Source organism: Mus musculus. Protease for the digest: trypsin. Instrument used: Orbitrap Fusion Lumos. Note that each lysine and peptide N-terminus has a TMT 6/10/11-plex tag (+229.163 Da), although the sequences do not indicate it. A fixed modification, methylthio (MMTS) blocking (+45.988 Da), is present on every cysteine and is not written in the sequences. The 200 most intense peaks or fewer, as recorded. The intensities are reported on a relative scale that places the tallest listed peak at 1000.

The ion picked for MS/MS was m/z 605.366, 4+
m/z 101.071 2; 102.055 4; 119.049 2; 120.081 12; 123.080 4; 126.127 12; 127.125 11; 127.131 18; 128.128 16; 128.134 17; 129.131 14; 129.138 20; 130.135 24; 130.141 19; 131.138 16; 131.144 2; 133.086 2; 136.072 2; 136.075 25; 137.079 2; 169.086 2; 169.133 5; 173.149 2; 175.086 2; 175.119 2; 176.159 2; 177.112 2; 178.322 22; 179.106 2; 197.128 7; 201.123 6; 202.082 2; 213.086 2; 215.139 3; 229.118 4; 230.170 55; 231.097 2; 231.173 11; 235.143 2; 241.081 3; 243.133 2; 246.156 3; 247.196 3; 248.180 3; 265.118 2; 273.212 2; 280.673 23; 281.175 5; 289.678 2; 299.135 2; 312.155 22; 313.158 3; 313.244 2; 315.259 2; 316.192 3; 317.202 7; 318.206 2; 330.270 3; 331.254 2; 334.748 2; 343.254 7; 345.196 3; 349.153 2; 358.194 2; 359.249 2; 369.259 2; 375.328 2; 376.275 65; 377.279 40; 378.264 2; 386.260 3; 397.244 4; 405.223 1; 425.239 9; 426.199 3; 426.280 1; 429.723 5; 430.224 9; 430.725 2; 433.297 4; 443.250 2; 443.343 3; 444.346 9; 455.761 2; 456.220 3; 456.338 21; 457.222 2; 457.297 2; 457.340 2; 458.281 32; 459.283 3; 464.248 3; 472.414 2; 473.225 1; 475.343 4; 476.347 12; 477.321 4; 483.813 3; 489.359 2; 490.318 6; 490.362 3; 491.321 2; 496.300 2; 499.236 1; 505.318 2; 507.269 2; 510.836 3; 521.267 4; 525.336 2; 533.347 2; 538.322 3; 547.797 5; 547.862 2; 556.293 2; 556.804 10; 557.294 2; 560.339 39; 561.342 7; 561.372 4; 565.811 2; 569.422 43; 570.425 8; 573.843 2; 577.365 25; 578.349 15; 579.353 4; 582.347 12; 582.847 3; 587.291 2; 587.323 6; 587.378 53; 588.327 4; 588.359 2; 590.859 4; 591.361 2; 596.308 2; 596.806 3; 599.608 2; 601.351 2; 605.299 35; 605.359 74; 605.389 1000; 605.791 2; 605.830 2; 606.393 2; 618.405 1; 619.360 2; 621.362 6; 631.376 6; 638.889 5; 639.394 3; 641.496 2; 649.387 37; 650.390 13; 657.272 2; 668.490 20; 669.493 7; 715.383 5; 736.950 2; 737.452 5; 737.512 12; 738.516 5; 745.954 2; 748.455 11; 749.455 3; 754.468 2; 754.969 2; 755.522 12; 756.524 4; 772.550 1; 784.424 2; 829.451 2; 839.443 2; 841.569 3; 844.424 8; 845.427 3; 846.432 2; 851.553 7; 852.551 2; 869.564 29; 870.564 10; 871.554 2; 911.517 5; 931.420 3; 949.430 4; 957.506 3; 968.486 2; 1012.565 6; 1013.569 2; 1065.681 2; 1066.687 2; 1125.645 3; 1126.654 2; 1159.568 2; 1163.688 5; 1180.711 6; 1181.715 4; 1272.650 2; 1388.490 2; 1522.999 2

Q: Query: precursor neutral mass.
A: Neutral mass = 4 × (m/z − 1.00728) = 2417.435 Da.

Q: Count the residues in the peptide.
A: The peptide has 17 residues.

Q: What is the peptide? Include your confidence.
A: LLIVSNPVDILTYVAW[+15.9949]K
ID confidence: 90%
Other possibilities: none in contention

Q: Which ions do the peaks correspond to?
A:
* 126.127 = tag reporter
* 127.125 = tag reporter
* 127.131 = tag reporter
* 128.128 = tag reporter
* 128.134 = tag reporter
* 129.131 = tag reporter
* 129.138 = tag reporter
* 130.135 = tag reporter
* 130.141 = tag reporter
* 131.138 = tag reporter
* 131.144 = tag reporter
* 136.075 = imm Y
* 137.079 = imm Y M+1
* 230.170 = cleaved tag
* 231.173 = cleaved tag M+1
* 289.678 = y2 2+
* 299.135 = SNP internal
* 312.155 = PVD internal
* 313.158 = PVD internal M+1
* 315.259 = a1
* 343.254 = b1
* 359.249 = y1-NH3
* 376.275 = y1
* 425.239 = PVDI internal
* 426.199 = NPVD internal
* 443.250 = DILT internal
* 456.338 = b2
* 457.340 = b2 M+1
* 538.322 = PVDIL internal
* 560.339 = y2-H2O
* 561.342 = y2-H2O M+1
* 569.422 = b3
* 570.425 = b3 M+1
* 578.349 = y2
* 579.353 = y2 M+1
* 631.376 = y3-H2O
* 649.387 = y3
* 650.390 = y3 M+1
* 668.490 = b4
* 669.493 = b4 M+1
* 737.512 = b5-H2O
* 738.516 = b5-H2O M+1
* 748.455 = y4
* 749.455 = y4 M+1
* 755.522 = b5
* 756.524 = b5 M+1
* 841.569 = a6
* 851.553 = b6-H2O
* 852.551 = b6-H2O M+1
* 869.564 = b6
* 870.564 = b6 M+1
* 911.517 = y5
* 1012.565 = y6
* 1013.569 = y6 M+1
* 1065.681 = b8
* 1066.687 = b8 M+1
* 1125.645 = y7
* 1126.654 = y7 M+1
* 1163.688 = b9-NH3
* 1180.711 = b9
* 1181.715 = b9 M+1